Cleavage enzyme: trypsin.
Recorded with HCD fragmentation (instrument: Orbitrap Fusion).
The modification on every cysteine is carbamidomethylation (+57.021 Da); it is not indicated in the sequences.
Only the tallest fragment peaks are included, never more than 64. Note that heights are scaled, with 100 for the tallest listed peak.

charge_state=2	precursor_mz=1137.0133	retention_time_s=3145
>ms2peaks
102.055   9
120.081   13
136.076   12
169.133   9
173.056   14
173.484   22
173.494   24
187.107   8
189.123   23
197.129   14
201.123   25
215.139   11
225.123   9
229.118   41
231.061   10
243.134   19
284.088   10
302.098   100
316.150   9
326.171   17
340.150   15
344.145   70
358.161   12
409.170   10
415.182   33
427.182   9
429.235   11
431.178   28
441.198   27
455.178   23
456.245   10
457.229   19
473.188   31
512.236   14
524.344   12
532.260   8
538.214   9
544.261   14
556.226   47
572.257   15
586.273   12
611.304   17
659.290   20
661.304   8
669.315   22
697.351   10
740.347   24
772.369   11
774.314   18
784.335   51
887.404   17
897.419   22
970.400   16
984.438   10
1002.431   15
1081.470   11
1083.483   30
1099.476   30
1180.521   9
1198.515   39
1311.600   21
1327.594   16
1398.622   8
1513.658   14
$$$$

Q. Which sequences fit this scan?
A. DGELPVEDDIDLSDVELDDLG - 99%

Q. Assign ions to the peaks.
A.
189.123 y2
532.260 y5
661.304 y6
173.056 b2
302.098 b3
415.182 b4
512.236 b5
611.304 b6
740.347 b7
970.400 b9
1083.483 b10
1198.515 b11
1311.600 b12
1398.622 b13
1513.658 b14
284.088 b3-H2O
316.150 DLS internal
326.171 PVE internal
340.150 ELD-H2O internal
344.145 VED internal
358.161 ELD internal
429.235 IDLS internal
431.178 DLSD internal
441.198 PVED internal
457.229 DIDL internal
473.188 EDDI internal
556.226 PVEDD internal
102.055 Imm-E

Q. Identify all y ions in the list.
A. y2, y5 and y6.

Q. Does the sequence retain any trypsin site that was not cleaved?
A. Zero missed sites.